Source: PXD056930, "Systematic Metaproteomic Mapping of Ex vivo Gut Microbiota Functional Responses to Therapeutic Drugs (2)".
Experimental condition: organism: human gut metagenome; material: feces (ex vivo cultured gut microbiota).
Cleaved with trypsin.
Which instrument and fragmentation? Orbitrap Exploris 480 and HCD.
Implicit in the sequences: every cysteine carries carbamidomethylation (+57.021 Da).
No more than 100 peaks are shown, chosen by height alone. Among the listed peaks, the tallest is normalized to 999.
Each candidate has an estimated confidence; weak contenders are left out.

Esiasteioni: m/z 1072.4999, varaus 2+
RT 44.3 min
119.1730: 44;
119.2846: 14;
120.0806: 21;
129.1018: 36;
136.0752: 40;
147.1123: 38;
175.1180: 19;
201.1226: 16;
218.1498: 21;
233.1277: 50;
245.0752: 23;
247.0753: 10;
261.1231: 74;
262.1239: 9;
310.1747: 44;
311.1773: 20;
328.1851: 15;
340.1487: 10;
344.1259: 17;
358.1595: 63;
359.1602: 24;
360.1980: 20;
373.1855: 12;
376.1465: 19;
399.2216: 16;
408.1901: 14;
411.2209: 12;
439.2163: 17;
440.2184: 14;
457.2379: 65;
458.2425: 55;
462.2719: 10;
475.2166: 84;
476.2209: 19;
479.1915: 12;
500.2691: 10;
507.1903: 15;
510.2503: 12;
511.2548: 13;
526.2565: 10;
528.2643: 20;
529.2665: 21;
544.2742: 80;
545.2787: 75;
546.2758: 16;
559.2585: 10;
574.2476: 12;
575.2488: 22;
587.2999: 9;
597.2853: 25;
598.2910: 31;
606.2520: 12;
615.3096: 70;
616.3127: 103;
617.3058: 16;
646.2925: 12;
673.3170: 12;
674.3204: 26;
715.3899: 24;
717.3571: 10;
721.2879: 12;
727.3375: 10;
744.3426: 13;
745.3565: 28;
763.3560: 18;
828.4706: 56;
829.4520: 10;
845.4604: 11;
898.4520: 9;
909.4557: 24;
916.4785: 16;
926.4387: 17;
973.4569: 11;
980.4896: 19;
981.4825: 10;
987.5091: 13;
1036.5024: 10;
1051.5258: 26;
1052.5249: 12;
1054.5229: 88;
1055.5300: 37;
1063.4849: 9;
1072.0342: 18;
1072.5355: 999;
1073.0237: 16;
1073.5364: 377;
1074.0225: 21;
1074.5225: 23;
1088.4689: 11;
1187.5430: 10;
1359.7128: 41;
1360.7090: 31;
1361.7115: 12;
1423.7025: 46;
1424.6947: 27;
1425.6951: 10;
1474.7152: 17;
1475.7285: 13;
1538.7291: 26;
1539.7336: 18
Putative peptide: MDPYVDPFQAAGGSM(+15.99)VMIAK (very likely); or MDPYVDPFQAAGGSMVM(+15.99)IAK (long shot)
Modified residues: oxidation on M15 | Calculated mass: 2142.9788 Da | Explained intensity: 15% | Precursor neutral mass: 2142.985 Da | Order taken from the database: M1-D2, P7-Q9, G12-V16, M17-I18
Ions assigned (first sequence): y14 (1423.70); y14-CH4SO (1359.71); immonium Y (136.08); y1 (147.11); y1-H2O (129.10); y14-CH4SO 13C (1360.71); y14 13C (1424.69); y11 (1051.53); y15 (1538.73); y9 (909.46); immonium F (120.08); y2 (218.15); y10 (980.49); y15 13C (1539.73); b3 (344.13); y2-NH3 (201.12); b4 (507.19); b5 (606.25); y14-CH4SO 13C2 (1361.71); y11 13C (1052.52); a4 (479.19); b6 (721.29); b2 (247.08); y4 (462.27); y14 13C2 (1425.70); precursor-H2O^2 (1063.48)